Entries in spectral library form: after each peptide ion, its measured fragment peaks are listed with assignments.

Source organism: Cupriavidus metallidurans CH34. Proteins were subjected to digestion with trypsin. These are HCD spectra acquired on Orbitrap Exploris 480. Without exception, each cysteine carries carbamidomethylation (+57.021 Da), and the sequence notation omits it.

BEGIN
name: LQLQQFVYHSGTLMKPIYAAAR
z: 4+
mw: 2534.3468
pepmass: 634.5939
ProductMz & relative abundance & ion \\
175.119 & 202 & y1 \\
183.149 & 182 & PI-CO internal \\
197.128 & 118 &  \\
199.108 & 118 &  \\
200.105 & 58 &  \\
208.096 & 91 &  \\
211.144 & 76 & PI internal \\
214.155 & 129 & a2 \\
217.134 & 155 &  \\
225.123 & 241 & b2-NH3 \\
227.102 & 100 &  \\
228.135 & 130 &  \\
242.149 & 688 & b2 \\
245.129 & 77 &  \\
257.125 & 56 & QQ internal \\
260.143 & 80 & MK internal \\
271.140 & 86 &  \\
299.173 & 56 &  \\
316.167 & 62 &  \\
340.184 & 68 &  \\
370.208 & 129 & QLQ internal \\
381.219 & 112 & y7²⁺ \\
388.231 & 108 & y4 \\
551.294 & 391 & y5 \\
577.339 & 56 &  \\
641.339 & 107 &  \\
664.377 & 122 & y6 \\
667.342 & 76 &  \\
687.380 & 92 &  \\
703.848 & 68 &  \\
717.359 & 87 &  \\
717.863 & 91 &  \\
749.405 & 60 &  \\
758.411 & 206 &  \\
761.430 & 1000 & y7 \\
765.892 & 200 &  \\
777.378 & 216 &  \\
801.413 & 76 &  \\
801.901 & 57 &  \\
807.415 & 67 &  \\
815.435 & 87 &  \\
839.939 & 117 & y15²⁺ \\
840.442 & 203 & y15²⁺ isotope \\
850.913 & 128 &  \\
851.415 & 333 &  \\
857.440 & 67 &  \\
885.456 & 92 &  \\
889.508 & 161 &  \\
889.966 & 61 &  \\
890.500 & 55 &  \\
899.946 & 65 &  \\
928.519 & 65 &  \\
954.479 & 204 &  \\
963.009 & 93 & y17²⁺ \\
1018.522 & 70 & y18-NH3²⁺ \\
1020.567 & 85 &  \\
1027.554 & 57 &  \\
1041.608 & 55 &  \\
1083.054 & 70 &  \\
1091.534 & 145 &  \\
1092.520 & 109 &  \\
1133.648 & 57 & y10 \\
1291.717 & 109 & y12 \\
1378.756 & 107 & y13 \\
END
Confidence in the match: almost certain, 99%

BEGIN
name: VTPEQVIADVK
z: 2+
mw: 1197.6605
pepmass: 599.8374
ProductMz & relative abundance & ion \\
128.107 & 418 &  \\
129.102 & 520 & y1-H2O \\
130.086 & 250 & y1-NH3 \\
136.063 & 164 &  \\
136.075 & 156 &  \\
138.091 & 87 &  \\
141.102 & 152 &  \\
143.118 & 354 &  \\
147.112 & 558 & y1 \\
152.057 & 112 &  \\
155.118 & 118 &  \\
157.133 & 173 &  \\
169.097 & 163 &  \\
171.113 & 263 &  \\
173.128 & 952 & a2 \\
175.119 & 270 &  \\
181.061 & 208 &  \\
185.128 & 200 &  \\
196.144 & 410 &  \\
197.127 & 97 &  \\
199.071 & 145 &  \\
199.108 & 604 &  \\
201.123 & 522 & b2 \\
216.098 & 542 &  \\
224.139 & 195 &  \\
227.102 & 660 &  \\
228.135 & 185 &  \\
246.181 & 1000 & y2 \\
270.160 & 84 &  \\
300.157 & 171 & IAD internal \\
355.159 & 627 & PEQ internal \\
356.167 & 90 &  \\
361.208 & 153 & y3 \\
426.237 & 100 &  \\
432.247 & 283 & y4 \\
454.229 & 596 & PEQV internal \\
475.286 & 98 &  \\
499.779 & 696 & y9²⁺ \\
527.281 & 82 &  \\
539.321 & 90 &  \\
545.331 & 441 & y5 \\
567.320 & 213 &  \\
615.344 & 156 &  \\
617.326 & 145 &  \\
622.354 & 139 &  \\
638.345 & 152 &  \\
644.394 & 362 & y6 \\
659.376 & 143 &  \\
730.407 & 82 &  \\
737.379 & 148 &  \\
742.420 & 119 &  \\
753.380 & 412 &  \\
754.372 & 160 &  \\
755.426 & 227 & y7-NH3 \\
758.419 & 151 &  \\
767.401 & 203 &  \\
772.458 & 649 & y7 \\
866.434 & 82 &  \\
884.466 & 168 & y8-NH3 \\
898.498 & 288 &  \\
901.499 & 451 & y8 \\
974.496 & 305 &  \\
983.518 & 172 &  \\
998.552 & 562 & y9 \\
END
Confidence in the match: almost certain, 99%

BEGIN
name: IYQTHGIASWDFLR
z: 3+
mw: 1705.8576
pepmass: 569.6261
ProductMz & relative abundance & ion \\
158.975 & 110 &  \\
159.092 & 573 & imm(W) \\
175.119 & 674 & y1 \\
195.087 & 206 & HG internal \\
199.182 & 206 &  \\
199.400 & 100 &  \\
217.135 & 234 &  \\
239.115 & 204 & TH internal \\
249.160 & 383 & a2 \\
288.204 & 161 & y2 \\
292.130 & 215 & YQ internal \\
296.133 & 132 &  \\
382.438 & 112 &  \\
435.273 & 527 & y3 \\
550.298 & 509 & y4 \\
551.290 & 163 &  \\
587.258 & 150 &  \\
601.307 & 252 & y10²⁺ \\
682.354 & 111 &  \\
707.350 & 183 & y12-NH3²⁺ \\
736.369 & 267 & y5 \\
739.875 & 187 &  \\
740.372 & 256 &  \\
788.393 & 126 & y13-H2O²⁺ \\
797.405 & 224 & y13²⁺ \\
823.413 & 294 & y6 \\
894.447 & 689 & y7 \\
1007.551 & 179 &  \\
1064.555 & 1000 & y9 \\
1201.597 & 209 & y10 \\
END
Confidence in the match: almost certain, 99%

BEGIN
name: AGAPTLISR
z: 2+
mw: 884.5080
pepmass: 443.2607
ProductMz & relative abundance & ion \\
101.071 & 257 & a2 \\
102.055 & 92 &  \\
104.053 & 82 &  \\
110.071 & 150 &  \\
112.087 & 60 & imm(R-NH3) \\
115.087 & 56 &  \\
120.081 & 92 &  \\
129.066 & 574 & b2 \\
129.102 & 340 &  \\
130.087 & 66 &  \\
136.076 & 112 &  \\
141.102 & 157 & AP-CO internal \\
143.118 & 48 &  \\
155.081 & 319 &  \\
158.093 & 64 & y1-NH3 \\
169.097 & 223 & AP internal \\
169.134 & 55 &  \\
171.113 & 290 & PT-CO internal \\
173.128 & 279 & IS-CO internal \\
175.119 & 415 & y1 \\
181.098 & 119 & PT-H2O internal \\
185.165 & 854 &  \\
186.124 & 222 &  \\
187.144 & 377 & TL-CO internal \\
197.129 & 62 & TL-H2O internal \\
199.107 & 264 & PT internal \\
199.180 & 53 &  \\
200.102 & 115 & b3 \\
201.123 & 206 & IS internal \\
204.134 & 278 &  \\
213.160 & 335 &  \\
214.101 & 66 &  \\
214.159 & 161 &  \\
215.140 & 98 & TL internal \\
245.125 & 73 & y2-NH3 \\
262.151 & 127 & y2 \\
268.166 & 122 &  \\
270.145 & 75 & APT internal \\
294.182 & 80 & PTL-H2O internal \\
303.204 & 195 &  \\
312.192 & 80 & PTL internal \\
343.713 & 668 & y6²⁺ \\
369.214 & 68 &  \\
375.237 & 303 & y3 \\
409.221 & 66 &  \\
426.279 & 68 &  \\
471.293 & 429 & y4-NH3 \\
473.305 & 76 &  \\
488.319 & 539 & y4 \\
490.226 & 99 &  \\
555.322 & 82 &  \\
572.344 & 132 & y5-NH3 \\
573.348 & 146 &  \\
589.367 & 886 & y5 \\
599.352 & 124 &  \\
644.334 & 57 &  \\
645.356 & 128 &  \\
668.407 & 98 & y6-H2O \\
671.411 & 70 &  \\
672.408 & 127 &  \\
686.418 & 1000 & y6 \\
757.457 & 53 & y7 \\
800.445 & 264 &  \\
814.479 & 115 & y8 \\
END
Confidence in the match: almost certain, 99%